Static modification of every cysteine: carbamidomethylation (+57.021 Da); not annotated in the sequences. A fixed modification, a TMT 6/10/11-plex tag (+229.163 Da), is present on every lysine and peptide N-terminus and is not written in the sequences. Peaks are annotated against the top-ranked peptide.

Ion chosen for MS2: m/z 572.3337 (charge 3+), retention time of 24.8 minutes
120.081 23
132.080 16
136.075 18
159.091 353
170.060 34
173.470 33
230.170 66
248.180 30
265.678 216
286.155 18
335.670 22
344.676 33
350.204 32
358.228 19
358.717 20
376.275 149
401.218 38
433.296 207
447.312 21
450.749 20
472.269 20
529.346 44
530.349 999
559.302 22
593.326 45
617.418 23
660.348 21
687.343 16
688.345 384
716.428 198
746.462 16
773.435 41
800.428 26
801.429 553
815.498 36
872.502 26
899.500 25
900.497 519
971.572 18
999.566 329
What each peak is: 376.275 y1 +K, 433.296 y2 +G, 530.349 y3 +P, 265.678 y3^2, 716.428 y4 +W, 358.717 y4^2, 815.498 y5 +V, 358.228 b1 +Q, 472.269 b2 +N, 559.302 b3 +S, 688.345 b4 +E, 801.429 b5 +I, 900.497 b6 +V, 999.566 b7 +V, 350.204 y4-NH3^2, 660.348 a4, 773.435 a5, 872.502 a6, 971.572 a7, 286.155 internal VW, 159.091 imm W, 230.170 tag ion
Best match: QNSEIVVWPGK
Assignment confidence: 0.99
PTMs: only the fixed ones | Elemental formula: C73[13C]8H129N17[15N]2O21 | Monoisotopic mass: 1713.9820 Da | Explained intensity: 90% | Backbone bonds with an ion: 10 of 10 | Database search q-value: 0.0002 | Protein match: [acyl-carrier-protein] S-malonyltransferase (CTHT_0045090, G0S9A1) | Protein positions: 315-325 | Taxon: Chaetomium thermophilum

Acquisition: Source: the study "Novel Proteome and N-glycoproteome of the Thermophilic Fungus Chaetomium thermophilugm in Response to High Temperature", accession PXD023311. Sample source (organism): Thermochaetoides thermophila. Conditions of this sample: strain: CGMCC 3.17990; material: mycelium; medium: CCM medium; time: 3 days growth; temperature: 30, 50 and 55 °C mixed in one TMT set; fraction: 10. enzyme=trypsin. The measurements used Q Exactive Plus as the mass spectrometer and HCD for fragmentation.